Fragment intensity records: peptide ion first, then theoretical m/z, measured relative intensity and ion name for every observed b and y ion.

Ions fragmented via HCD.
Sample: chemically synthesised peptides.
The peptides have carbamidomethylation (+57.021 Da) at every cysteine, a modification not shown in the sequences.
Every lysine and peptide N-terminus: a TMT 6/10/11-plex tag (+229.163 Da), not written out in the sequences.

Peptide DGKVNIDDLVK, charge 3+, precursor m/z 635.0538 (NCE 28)
345.20   17 b_1
376.28   25 y_1
380.24   5 b_3++
429.78   10 b_4++
475.34   16 y_2
486.80   22 b_5++
543.34   21 b_6++
588.43   39 y_3
600.85   100 b_7++
658.37   96 b_8++
703.46   31 y_4
714.91   19 b_9++
764.44   17 b_10++
779.98   20 y_10++
818.48   10 y_5
931.57   3 y_6
1045.61   4 y_7

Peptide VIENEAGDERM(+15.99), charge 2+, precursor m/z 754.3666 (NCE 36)
166.05   10 y_1
322.15   13 y_2
329.24   100 b_1
442.32   44 b_2
451.20   69 y_3
571.37   39 b_3
623.25   2 y_5
671.84   21 b_10++
685.41   21 b_4
694.28   6 y_6
814.45   34 b_5
885.49   16 b_6
937.37   3 y_8
942.51   8 b_7
1057.54   66 b_8
1066.41   2 y_9
1179.49   3 y_10
1186.58   10 b_9

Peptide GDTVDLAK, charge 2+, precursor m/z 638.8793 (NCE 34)
287.19   6 b_1
376.28   43 y_1
402.22   49 b_2
447.31   24 y_2
503.27   19 b_3
560.40   79 y_3
602.33   17 b_4
675.42   25 y_4
717.36   100 b_5
774.49   5 y_5
830.45   27 b_6
875.54   30 y_6
901.48   27 b_7
990.57   3 y_7

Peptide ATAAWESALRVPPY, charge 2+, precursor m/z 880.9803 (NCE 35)
182.08   2 y_1
279.13   46 y_2
301.21   47 b_1
376.19   95 y_3
402.26   31 b_2
473.29   38 b_3
475.26   2 y_4
544.33   46 b_4
631.36   6 y_5
643.86   100 b_10++
644.84   1 y_11++
693.39   16 b_11++
730.41   22 b_5
741.92   7 b_12++
744.44   4 y_6
790.44   2 b_13++
815.48   6 y_7
859.45   25 b_6
902.51   23 y_8
946.48   10 b_7
1017.52   14 b_8
1031.55   11 y_9
1130.60   9 b_9
1217.63   11 y_10
1286.71   4 b_10
1288.67   11 y_11
1359.71   10 y_12
1385.77   2 b_11
1460.75   10 y_13

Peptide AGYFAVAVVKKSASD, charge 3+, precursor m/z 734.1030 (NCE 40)
120.08   21 imm. F
301.21   51 b_1
358.23   35 b_2
521.29   54 b_3
547.33   14 y_6++
596.87   22 y_7++
646.40   20 y_8++
668.36   72 b_4
681.92   17 y_9++
731.46   11 y_10++
732.95   22 b_10++
736.40   38 y_5
739.40   100 b_5
766.97   13 y_11++
838.47   56 b_6
840.51   20 y_12++
909.50   59 b_7
950.55   18 y_14++
1008.57   35 b_8
1093.66   22 y_6
1107.64   16 b_9
1192.73   23 y_7
1291.80   15 y_8
1362.84   15 y_9
1461.90   7 y_10